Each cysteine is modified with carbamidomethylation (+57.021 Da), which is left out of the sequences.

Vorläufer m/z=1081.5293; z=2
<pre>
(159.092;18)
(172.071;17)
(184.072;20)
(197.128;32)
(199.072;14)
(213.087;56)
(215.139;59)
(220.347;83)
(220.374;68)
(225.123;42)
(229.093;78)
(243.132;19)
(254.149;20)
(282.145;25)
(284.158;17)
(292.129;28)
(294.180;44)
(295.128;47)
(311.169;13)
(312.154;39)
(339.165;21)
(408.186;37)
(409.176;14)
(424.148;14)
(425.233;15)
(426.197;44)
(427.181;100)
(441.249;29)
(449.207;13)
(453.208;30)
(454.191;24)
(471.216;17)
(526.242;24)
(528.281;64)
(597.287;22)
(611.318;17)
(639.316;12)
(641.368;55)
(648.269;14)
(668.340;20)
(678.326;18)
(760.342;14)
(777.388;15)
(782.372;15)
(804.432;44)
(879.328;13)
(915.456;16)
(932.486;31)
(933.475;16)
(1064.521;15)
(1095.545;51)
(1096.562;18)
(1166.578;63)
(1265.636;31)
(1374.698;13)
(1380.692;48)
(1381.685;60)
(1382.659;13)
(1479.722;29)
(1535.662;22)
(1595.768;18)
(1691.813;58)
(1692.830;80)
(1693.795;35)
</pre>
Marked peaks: 215.139 = a2; 225.123 = b2-H2O; 229.093 = internal GGN; 243.132 = b2; 282.145 = b3-H2O; 294.180 = y2; 312.154 = internal PDV; 339.165 = b4-H2O; 426.197 = internal NPDV; 427.181 = internal PDVD; 441.249 = y3; 453.208 = b5-H2O; 454.191 = b5-NH3; 471.216 = b5; 528.281 = y4; 597.287 = internal PDVDVA; 641.368 = y5; 782.372 = b8; 804.432 = y6; 915.456 = y7-NH3; 932.486 = y7; 1095.545 = y8; 1166.578 = y9; 1265.636 = y10; 1380.692 = y11; 1381.685 = y11 iso1; 1691.813 = y14; 1692.830 = y14 iso1
Proposed peptide: ELGGNPDVDVAYQYLSFFK (0.99)
PTMs: none; Chemical formula: C101H144N22O31; Calculated mass: 2161.0368 Da; Precursor error: +3.4 ppm; Matched intensity: 59%; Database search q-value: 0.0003; Protein: Tryptophan--tRNA ligase, cytoplasmic (WRS1, Q12109); Residues: 335-353; Taxon: Saccharomyces cerevisiae; Measured neutral mass: 2161.044 Da; Order not fixed by the main ion series: E1-L2, G3-N5, P6-V8, F18-K19

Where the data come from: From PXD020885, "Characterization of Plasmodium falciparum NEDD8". Sample: Saccharomyces cerevisiae. Sample conditions: strain: BY4741; material: anti-HA immunoprecipitate of cell lysate; genotype: rub1 deletion expressing HA-tagged yeast Rub1; treatment: anti-HA immunoprecipitation; medium: YPD; extract: in-gel tryptic digest. Protein digestion was performed with trypsin. Setup: Q Exactive HF, HCD.